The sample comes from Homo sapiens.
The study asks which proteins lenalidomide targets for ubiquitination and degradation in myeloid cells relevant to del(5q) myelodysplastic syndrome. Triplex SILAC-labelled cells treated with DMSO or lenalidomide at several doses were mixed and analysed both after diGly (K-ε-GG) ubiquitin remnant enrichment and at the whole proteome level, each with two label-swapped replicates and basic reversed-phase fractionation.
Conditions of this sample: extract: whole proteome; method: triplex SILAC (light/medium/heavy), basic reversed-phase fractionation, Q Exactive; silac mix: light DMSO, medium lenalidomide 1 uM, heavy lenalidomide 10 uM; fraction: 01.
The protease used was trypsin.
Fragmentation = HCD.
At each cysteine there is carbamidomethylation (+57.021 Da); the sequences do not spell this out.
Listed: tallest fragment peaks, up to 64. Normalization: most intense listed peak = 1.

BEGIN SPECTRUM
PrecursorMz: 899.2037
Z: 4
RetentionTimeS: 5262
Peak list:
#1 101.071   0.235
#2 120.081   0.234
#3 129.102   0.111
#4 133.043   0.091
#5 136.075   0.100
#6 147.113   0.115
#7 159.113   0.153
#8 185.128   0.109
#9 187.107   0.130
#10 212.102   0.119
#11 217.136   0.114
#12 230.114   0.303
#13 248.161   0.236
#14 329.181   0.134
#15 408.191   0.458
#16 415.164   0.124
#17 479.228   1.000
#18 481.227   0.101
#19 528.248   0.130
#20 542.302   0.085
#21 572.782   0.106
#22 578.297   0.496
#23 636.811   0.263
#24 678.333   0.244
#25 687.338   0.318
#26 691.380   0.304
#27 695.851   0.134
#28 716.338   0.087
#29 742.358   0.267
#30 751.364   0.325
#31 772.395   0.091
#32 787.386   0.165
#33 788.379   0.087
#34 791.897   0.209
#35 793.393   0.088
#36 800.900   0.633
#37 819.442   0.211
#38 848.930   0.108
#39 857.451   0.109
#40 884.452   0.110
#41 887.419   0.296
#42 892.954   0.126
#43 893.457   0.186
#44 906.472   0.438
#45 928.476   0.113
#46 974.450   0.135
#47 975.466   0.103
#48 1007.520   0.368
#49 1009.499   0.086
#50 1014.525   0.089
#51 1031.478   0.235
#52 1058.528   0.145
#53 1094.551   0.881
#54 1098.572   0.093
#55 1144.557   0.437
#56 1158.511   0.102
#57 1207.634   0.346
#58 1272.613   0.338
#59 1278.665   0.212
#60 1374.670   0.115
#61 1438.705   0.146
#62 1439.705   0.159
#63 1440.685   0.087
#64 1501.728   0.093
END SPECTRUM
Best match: SVAQRTEDSGLQTQVIAAATQCALSTSQLVACTK (0.99)
Formula: C147H253N45O55S2
Theoretical neutral mass: 3592.7825 Da
Mass error: +0.9 ppm
Share of listed intensity explained: 85%
Bonds covered: 28 of 33
Source protein: Talin-1 (TLN1, Q9Y490)
Taxon: Homo sapiens
Assigned peaks: y1 (147.113); y2 (248.161); y3 (408.191); y4 (479.228); y5 (578.297); y6 (691.380); y7 (819.442); y8 (906.472); y9 (1007.520); y10 (1094.551); y11 (1207.634); y12 (1278.665); y13 (1438.705); b2 (187.107); b5 (542.302); b7 (772.395); b8 (887.419); b9 (974.450); b10 (1031.478); b11 (1144.557); b11++ (572.782); b12 (1272.613); b12++ (636.811); b13++ (687.338); b14 (1501.728); b14++ (751.364); b15++ (800.900); b16++ (857.451); b17++ (892.954); b18++ (928.476); b20++ (1014.525); y1-H2O (129.102); b13-H2O++ (678.333); b14-H2O++ (742.358); b15-H2O++ (791.897); b16-NH3++ (848.930); b17-NH3++ (884.452); a2 (159.113); int IA (185.128); int QT-H2O (212.102); int QT (230.114); int TQV (329.181); Q immonium (101.071); C(cam) immonium (133.043); b17++ iso1 (893.457); y13 iso1 (1439.705)